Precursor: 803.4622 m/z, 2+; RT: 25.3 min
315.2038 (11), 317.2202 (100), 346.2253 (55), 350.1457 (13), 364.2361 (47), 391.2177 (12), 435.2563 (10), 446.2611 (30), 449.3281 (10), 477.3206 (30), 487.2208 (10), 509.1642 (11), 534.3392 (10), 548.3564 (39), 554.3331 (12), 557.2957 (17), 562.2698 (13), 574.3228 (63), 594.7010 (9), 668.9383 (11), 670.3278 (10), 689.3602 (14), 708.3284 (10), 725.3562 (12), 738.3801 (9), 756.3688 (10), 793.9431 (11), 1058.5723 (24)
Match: HLLLAVRNDQELGK
Confidence in the match: high, 99%
Other possibilities: nothing close
Modifications: none
Chemical formula: C70H120N22O21
Precursor mass error: +6.2 ppm
Share of listed intensity explained: 70%
Bonds covered: 7 of 13
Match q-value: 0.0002
Observed mass: 1604.910 Da
Residues whose order the peaks leave open: H1-L3, V6-N8, L12-K14
Peak annotations: 317.2202 (y(3)+), 346.2253 (b(3)-H2O+), 364.2361 (b(3)+), 446.2611 (y(4)+), 449.3281 (a(4)+), 477.3206 (b(4)+), 548.3564 (b(5)+), 557.2957 (y(5)-NH3+), 574.3228 (y(5)+), 689.3602 (y(6)+), 1058.5723 (y(9)+)

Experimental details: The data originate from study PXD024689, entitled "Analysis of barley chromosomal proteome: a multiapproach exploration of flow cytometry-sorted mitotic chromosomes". The sample is from Hordeum vulgare. The study characterises the proteome of barley mitotic metaphase chromosomes purified by flow cytometric sorting, testing several nuclease-assisted protein extraction and peptide fractionation protocols. Enrichment of chromosomal proteins was assessed against the original root-tip homogenate and the chromosome-depleted fraction. Sample details: strain: Morex. The digestion used trypsin. MS used: maXis.